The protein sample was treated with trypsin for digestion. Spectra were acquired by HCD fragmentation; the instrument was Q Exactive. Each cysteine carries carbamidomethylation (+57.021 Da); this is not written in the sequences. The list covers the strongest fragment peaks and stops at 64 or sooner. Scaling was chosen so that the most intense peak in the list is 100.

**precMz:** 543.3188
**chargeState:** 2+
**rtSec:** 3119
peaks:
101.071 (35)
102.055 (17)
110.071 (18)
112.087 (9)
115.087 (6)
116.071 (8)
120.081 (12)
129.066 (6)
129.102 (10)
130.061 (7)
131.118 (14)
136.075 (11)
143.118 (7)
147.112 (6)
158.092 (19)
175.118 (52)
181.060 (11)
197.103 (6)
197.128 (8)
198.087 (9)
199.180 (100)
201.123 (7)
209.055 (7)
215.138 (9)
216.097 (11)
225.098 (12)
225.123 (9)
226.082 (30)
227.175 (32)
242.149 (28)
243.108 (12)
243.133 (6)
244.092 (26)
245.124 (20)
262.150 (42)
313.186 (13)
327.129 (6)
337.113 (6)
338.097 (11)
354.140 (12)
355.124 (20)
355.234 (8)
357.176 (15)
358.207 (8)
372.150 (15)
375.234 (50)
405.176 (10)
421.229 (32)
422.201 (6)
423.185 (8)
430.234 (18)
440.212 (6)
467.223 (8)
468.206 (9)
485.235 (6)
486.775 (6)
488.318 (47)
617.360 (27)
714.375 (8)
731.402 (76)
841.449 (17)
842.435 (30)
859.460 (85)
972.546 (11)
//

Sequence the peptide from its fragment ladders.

The precursor m/z of 543.3188 at charge 2+ translates to a neutral mass of 1084.623 Da.

Reading from the C-terminal end, the y series starts at water plus a proton (19.018):
y1 175.118: +156.100 = R
y2 262.150: +87.032 = S
y3 375.234: +113.084 = L/I
y4 488.318: +113.084 = L/I
y5 617.360: +129.042 = E
y6 731.402: +114.042 = N
y7 859.460: +128.058 = Q
y8 972.546: +113.086 = L/I
Taking the last y ion from MH+ leaves 113.08 = L/I

b series (read from the N-terminus; start 1.007, a proton):
b2 227.175: +226.168 = a gap consistent with L/I + L/I
b3 355.234: +128.059 = Q

The peptide in the match is LLQNEIISR, at 1084.624 Da by calculation. The mass differences alone cannot distinguish L from I.

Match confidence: 99%
Ion assignments: 175.12 [y1 +R] | 262.15 [y2 +S] | 375.23 [y3 +I] | 488.32 [y4 +I] | 617.36 [y5 +E] | 731.40 [y6 +N] | 859.46 [y7 +Q] | 430.23 [y7++] | 972.55 [y8 +L] | 486.78 [y8++] | 227.18 [b2 +LL] | 355.23 [b3 +Q] | 158.09 [y1-NH3] | 245.12 [y2-NH3] | 358.21 [y3-NH3] | 714.38 [y6-NH3] | 841.45 [y7-H2O] | 842.44 [y7-NH3] | 421.23 [y7-H2O++] | 199.18 [a2] | 201.12 [internal IS] | 215.14 [internal EI-CO] | 216.10 [internal NE-CO] | 225.12 [internal EI-H2O] | 226.08 [internal NE-H2O] | 242.15 [internal LQ] | 243.11 [internal QN] | 243.13 [internal EI] | 244.09 [internal NE] | 354.14 [internal QNE-H2O] | 357.18 [internal NEI] | 372.15 [internal QNE] | 485.24 [internal LQNE] | 101.07 [imm. Q] | 102.06 [imm. E] | 112.09 [imm. R-NH3]